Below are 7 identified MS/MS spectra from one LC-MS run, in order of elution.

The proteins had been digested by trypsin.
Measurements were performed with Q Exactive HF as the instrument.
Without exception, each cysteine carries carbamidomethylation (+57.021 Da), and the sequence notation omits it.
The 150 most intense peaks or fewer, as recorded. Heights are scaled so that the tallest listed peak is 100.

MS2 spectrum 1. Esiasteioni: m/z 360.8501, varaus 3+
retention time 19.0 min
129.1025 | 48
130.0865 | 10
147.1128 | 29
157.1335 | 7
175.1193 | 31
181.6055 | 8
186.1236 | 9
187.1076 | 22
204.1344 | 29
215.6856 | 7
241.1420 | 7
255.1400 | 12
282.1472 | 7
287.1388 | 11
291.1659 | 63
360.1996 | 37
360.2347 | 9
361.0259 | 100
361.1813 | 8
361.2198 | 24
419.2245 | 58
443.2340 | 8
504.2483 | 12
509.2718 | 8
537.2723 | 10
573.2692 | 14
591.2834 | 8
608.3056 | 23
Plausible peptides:
1. KLM(+15.99)DSAGASGK (prob. 0.99)
Peaks accounted for: 147.1128 y1, 204.1344 y2, 291.1659 y3, 181.6055 y4^2, 419.2245 y5, 504.2483 b4, 591.2834 b5, 129.1025 y1-H2O, 130.0865 y1-NH3, 186.1236 y2-H2O, 187.1076 y2-NH3, 573.2692 b5-H2O, 287.1388 b5-H2O^2

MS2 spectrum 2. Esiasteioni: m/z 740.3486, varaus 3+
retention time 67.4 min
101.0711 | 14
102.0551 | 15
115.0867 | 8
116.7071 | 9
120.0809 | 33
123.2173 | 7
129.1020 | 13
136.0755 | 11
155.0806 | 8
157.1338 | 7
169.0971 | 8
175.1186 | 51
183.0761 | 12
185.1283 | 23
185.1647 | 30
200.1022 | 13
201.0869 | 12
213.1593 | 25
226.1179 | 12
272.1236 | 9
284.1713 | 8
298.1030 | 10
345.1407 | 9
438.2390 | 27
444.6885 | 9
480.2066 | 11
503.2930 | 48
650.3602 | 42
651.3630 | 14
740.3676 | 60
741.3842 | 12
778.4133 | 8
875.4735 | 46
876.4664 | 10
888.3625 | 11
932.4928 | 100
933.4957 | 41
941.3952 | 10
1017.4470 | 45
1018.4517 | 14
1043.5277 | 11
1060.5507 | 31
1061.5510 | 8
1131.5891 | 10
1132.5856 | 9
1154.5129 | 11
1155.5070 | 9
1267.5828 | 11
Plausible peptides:
1. TDQQNTEAAEAQGPQFSLQR (prob. 0.99)
Peaks accounted for: 175.1186 y1, 503.2930 y4, 650.3602 y5, 778.4133 y6, 875.4735 y7, 438.2390 y7^2, 932.4928 y8, 1060.5507 y9, 1131.5891 y10, 345.1407 b3, 888.3625 b8, 1043.5277 y9-NH3, 941.3952 b9-H2O, 155.0806 int GP, 183.0761 int EA-H2O, 200.1022 int AQ, 201.0869 int EA, 226.1179 int PQ, 272.1236 int EAA, 101.0711 immonium Q, 102.0551 immonium E, 120.0809 immonium F, 651.3630 y5+i, 933.4957 y8+i, 1061.5510 y9+i, 1132.5856 y10+i

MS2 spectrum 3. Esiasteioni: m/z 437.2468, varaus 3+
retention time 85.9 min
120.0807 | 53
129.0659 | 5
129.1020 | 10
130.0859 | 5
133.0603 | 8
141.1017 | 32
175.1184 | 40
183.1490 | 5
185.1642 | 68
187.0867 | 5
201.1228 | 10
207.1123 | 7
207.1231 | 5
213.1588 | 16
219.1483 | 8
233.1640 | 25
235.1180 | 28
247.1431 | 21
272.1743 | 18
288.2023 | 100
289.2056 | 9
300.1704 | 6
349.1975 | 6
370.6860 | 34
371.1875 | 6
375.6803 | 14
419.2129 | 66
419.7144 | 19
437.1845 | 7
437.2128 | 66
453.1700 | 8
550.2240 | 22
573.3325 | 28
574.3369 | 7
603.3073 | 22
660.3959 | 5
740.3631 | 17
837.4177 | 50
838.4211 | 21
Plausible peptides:
1. IVFLPHEADLR (prob. 0.99)
Peaks accounted for: 175.1184 y1, 288.2023 y2, 603.3073 y5, 740.3631 y6, 370.6860 y6^2, 837.4177 y7, 419.2129 y7^2, 213.1588 b2, 185.1642 a2, 207.1231 int PH-CO, 219.1483 int VF-CO, 235.1180 int PH, 247.1431 int VF, 453.1700 int HEAD, 550.2240 int PHEAD, 120.0807 immonium F, 289.2056 y2+i, 371.1875 y6^2+i, 419.7144 y7^2+i, 838.4211 y7+i

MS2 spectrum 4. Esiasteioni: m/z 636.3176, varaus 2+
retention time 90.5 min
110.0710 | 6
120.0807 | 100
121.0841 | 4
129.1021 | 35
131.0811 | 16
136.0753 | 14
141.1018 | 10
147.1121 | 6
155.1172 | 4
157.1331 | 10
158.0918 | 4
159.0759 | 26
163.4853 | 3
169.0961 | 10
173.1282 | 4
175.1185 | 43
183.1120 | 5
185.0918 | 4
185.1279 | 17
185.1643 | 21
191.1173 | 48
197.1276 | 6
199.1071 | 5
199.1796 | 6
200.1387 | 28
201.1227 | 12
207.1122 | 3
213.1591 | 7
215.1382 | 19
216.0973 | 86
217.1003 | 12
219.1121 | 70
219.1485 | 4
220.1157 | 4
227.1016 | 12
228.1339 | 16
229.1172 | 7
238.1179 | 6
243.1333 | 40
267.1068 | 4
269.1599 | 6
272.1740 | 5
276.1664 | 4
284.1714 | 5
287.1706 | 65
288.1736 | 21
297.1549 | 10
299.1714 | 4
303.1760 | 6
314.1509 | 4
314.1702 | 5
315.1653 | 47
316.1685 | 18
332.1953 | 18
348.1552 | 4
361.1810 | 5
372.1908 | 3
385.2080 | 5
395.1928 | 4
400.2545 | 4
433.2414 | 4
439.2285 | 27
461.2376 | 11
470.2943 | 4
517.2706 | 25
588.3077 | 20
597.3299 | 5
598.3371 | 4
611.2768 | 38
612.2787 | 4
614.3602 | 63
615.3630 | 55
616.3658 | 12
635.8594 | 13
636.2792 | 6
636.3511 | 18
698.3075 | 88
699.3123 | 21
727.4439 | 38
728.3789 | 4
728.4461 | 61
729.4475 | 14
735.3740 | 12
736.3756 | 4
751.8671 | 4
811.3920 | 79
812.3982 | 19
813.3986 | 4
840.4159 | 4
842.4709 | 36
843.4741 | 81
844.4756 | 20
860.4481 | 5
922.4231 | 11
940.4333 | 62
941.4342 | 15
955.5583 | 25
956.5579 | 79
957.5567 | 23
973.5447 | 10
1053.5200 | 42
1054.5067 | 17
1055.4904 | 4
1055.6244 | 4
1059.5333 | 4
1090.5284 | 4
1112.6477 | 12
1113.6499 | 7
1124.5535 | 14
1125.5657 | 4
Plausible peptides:
1. FALELSGDYTR (prob. 0.99)
Peaks accounted for: 175.1185 y1, 276.1664 y2, 439.2285 y3, 611.2768 y5, 698.3075 y6, 811.3920 y7, 940.4333 y8, 1053.5200 y9, 1124.5535 y10, 219.1121 b2, 332.1953 b3, 461.2376 b4, 158.0918 y1-NH3, 922.4231 y8-H2O, 191.1173 a2, 433.2414 a4, 314.1702 int ALE, 120.0807 immonium F, 136.0753 immonium Y, 121.0841 immonium F+i, 220.1157 b2+i, 612.2787 y5+i, 699.3123 y6+i, 812.3982 y7+i, 813.3986 y7+2i, 941.4342 y8+i, 1125.5657 y10+i

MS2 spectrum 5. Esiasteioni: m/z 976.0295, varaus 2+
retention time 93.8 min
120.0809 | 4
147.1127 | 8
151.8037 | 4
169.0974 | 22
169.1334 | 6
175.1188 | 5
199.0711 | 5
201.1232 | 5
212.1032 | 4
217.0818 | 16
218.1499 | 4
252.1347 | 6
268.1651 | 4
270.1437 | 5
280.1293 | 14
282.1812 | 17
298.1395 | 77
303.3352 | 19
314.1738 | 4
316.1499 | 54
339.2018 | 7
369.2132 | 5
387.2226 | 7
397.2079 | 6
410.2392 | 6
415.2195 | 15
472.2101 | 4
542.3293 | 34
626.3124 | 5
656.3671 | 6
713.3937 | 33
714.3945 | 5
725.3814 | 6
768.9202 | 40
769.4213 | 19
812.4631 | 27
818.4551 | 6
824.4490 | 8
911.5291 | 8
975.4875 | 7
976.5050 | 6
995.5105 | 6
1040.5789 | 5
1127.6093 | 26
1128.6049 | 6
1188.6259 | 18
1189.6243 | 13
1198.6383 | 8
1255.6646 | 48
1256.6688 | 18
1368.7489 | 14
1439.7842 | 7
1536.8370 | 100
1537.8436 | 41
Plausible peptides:
1. ESVVPALGASEVVGNPNIAK (prob. 0.99)
Peaks accounted for: 147.1127 y1, 218.1499 y2, 542.3293 y5, 656.3671 y6, 713.3937 y7, 812.4631 y8, 911.5291 y9, 1040.5789 y10, 1127.6093 y11, 1198.6383 y12, 1255.6646 y13, 1368.7489 y14, 1439.7842 y15, 1536.8370 y16, 768.9202 y16^2, 818.4551 y17^2, 217.0818 b2, 316.1499 b3, 415.2195 b4, 824.4490 b9, 201.1232 y2-NH3, 199.0711 b2-H2O, 298.1395 b3-H2O, 397.2079 b4-H2O, 387.2226 a4, 169.0974 int PA, 212.1032 int NP, 268.1651 int VPA, 282.1812 int PAL, 339.2018 int PALG, 410.2392 int PALGA, 714.3945 y7+i, 769.4213 y16^2+i, 1128.6049 y11+i, 1256.6688 y13+i, 1537.8436 y16+i

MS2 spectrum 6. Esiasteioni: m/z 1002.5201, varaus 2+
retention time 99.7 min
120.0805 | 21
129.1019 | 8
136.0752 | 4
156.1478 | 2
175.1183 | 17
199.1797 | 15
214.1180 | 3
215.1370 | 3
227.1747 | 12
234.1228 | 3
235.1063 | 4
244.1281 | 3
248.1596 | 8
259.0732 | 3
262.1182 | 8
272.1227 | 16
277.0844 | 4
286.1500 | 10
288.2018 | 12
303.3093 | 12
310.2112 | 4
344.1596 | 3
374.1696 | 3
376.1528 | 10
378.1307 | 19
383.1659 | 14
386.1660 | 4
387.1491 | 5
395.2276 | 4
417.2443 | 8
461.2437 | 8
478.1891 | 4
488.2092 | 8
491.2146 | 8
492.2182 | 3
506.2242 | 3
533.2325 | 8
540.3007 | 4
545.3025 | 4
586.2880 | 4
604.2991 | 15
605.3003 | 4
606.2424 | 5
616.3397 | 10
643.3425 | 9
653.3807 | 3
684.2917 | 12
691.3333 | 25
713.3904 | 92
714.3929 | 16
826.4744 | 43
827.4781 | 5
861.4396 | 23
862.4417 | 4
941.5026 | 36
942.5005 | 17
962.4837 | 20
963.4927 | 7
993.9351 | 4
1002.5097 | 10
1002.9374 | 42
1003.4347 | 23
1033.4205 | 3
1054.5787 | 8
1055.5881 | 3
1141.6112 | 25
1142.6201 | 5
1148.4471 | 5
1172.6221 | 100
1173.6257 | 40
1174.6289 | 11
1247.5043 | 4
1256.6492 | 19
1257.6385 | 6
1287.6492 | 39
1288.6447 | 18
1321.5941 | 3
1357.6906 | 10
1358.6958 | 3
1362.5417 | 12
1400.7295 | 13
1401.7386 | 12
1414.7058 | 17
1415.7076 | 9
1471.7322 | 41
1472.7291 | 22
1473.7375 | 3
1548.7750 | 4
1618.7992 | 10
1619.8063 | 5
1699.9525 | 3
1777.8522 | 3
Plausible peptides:
1. IITEM(+15.99)IDPLTGITEAQSR (prob. 0.99)
Peaks accounted for: 175.1183 y1, 461.2437 y4, 691.3333 y6, 861.4396 y8, 962.4837 y9, 1172.6221 y11, 1287.6492 y12, 1400.7295 y13, 1777.8522 y16, 227.1747 b2, 604.2991 b5, 310.2112 b3-H2O, 540.3007 b5-CH4SO, 586.2880 b5-H2O, 653.3807 b6-CH4SO, 199.1797 a2, 1002.5097 p^2, 376.1528 int M(+15.99)ID, 378.1307 int TEM(+15.99), 491.2146 int ITEM(+15.99), 492.2182 int ITEM(+15.99)+i, 605.3003 b5+i, 862.4417 y8+i, 963.4927 y9+i, 1173.6257 y11+i, 1174.6289 y11+2i, 1288.6447 y12+i, 1401.7386 y13+i

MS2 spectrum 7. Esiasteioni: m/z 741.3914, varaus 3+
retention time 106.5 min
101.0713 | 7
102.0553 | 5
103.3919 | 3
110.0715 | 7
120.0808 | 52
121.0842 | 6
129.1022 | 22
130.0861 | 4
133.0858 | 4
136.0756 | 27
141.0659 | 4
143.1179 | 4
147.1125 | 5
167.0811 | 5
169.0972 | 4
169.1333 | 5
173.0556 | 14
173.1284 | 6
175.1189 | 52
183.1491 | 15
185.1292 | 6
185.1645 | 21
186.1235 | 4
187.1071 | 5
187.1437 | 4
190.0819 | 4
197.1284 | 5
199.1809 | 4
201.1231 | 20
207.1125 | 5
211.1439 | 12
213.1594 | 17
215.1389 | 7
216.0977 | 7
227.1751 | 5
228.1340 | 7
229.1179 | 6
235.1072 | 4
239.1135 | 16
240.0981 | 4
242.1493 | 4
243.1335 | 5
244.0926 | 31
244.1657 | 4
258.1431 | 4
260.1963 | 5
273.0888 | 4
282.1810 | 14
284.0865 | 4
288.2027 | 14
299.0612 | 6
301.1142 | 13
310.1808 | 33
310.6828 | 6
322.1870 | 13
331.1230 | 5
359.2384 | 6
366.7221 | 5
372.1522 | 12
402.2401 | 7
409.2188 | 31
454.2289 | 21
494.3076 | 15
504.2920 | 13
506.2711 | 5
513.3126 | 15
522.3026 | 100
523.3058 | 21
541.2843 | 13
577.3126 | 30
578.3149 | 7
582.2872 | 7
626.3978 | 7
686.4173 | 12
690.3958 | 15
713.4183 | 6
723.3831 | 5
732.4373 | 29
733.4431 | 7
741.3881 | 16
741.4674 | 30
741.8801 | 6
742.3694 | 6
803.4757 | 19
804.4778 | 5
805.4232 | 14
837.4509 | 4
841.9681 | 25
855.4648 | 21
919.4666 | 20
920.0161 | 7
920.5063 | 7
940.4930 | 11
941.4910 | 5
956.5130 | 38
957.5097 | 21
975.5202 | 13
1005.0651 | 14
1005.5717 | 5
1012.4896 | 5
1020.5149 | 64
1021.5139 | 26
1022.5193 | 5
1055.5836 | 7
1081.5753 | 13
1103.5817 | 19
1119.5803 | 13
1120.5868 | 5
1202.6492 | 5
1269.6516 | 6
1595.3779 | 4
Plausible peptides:
1. HTAVIPIAGDQVTNDIAM(+15.99)ALR (prob. 0.99)
Peaks accounted for: 175.1189 y1, 288.2027 y2, 359.2384 y3, 506.2711 y4, 577.3126 y5, 690.3958 y6, 805.4232 y7, 919.4666 y8, 1020.5149 y9, 1119.5803 y10, 239.1135 b2, 409.2188 b4, 522.3026 b5, 310.1808 b6^2, 732.4373 b7, 366.7221 b7^2, 803.4757 b8, 402.2401 b8^2, 975.5202 b10, 1103.5817 b11, 1202.6492 b12, 513.3126 y5-CH4SO, 626.3978 y6-CH4SO, 855.4648 y8-CH4SO, 956.5130 y9-CH4SO, 1055.5836 y10-CH4SO, 504.2920 b5-H2O, 494.3076 a5, 741.3881 p^3, 173.0556 int GD, 173.1284 int VT-CO, 183.1491 int IP-CO, 185.1292 int IA, 185.1645 int VI-CO, 201.1231 int VT, 211.1439 int IP, 213.1594 int VI, 216.0977 int TN, 228.1340 int QV, 229.1179 int DI, 242.1493 int IAG, 244.0926 int DQ, 282.1810 int PIA, 301.1142 int GDQ, 331.1230 int TND, 372.1522 int AGDQ, 454.2289 int PIAGD, 582.2872 int PIAGDQ, 101.0713 immonium Q, 110.0715 immonium H, 310.6828 b6^2+i, 523.3058 b5+i, 578.3149 y5+i, 733.4431 b7+i, 804.4778 b8+i, 957.5097 y9-CH4SO+i, 1021.5139 y9+i, 1022.5193 y9+2i, 1120.5868 y10+i